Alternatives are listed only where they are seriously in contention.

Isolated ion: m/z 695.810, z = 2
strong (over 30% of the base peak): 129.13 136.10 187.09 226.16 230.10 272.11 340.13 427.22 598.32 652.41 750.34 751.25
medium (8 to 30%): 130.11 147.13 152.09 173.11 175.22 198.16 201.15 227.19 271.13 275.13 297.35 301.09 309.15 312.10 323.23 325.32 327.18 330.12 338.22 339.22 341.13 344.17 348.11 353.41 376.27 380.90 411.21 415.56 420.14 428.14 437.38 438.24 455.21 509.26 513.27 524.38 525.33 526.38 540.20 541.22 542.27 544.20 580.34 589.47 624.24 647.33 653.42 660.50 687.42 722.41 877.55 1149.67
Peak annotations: y2 +AP 187.09 | y5 +QTQ 544.20 | b2 +RN 271.13 | b3 +S(ph) 438.24 | b6 +SPQ 750.34 | y6-NH3 624.24 | b3-H3PO4 340.13 | b3-H2O 420.14 | b4-H3PO4 427.22 | b5-H3PO4 524.38 | b6-H3PO4 652.41 | b8-H3PO4 877.55 | b11-H3PO4^2 589.47 | a1 129.13 | b4-H3PO4 isotope 428.14 | b6-H3PO4 isotope 653.42 | b6 isotope 751.25
Proposed peptide: RNS(ph)SPQPQTQAP (moderate) / RNSS(ph)PQPQTQAP (very low)
Same sequence; the site is what is uncertain.
From protein: Purkinje cell protein 2 (Pcp2, P12660) | Location: 109-120 | Taxon: Mus musculus | Observed mass: 1389.605 Da

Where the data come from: Derived from Mus musculus. The instrument used was Orbitrap Fusion Lumos. Fragment m/z values are accurate only to about 0.5.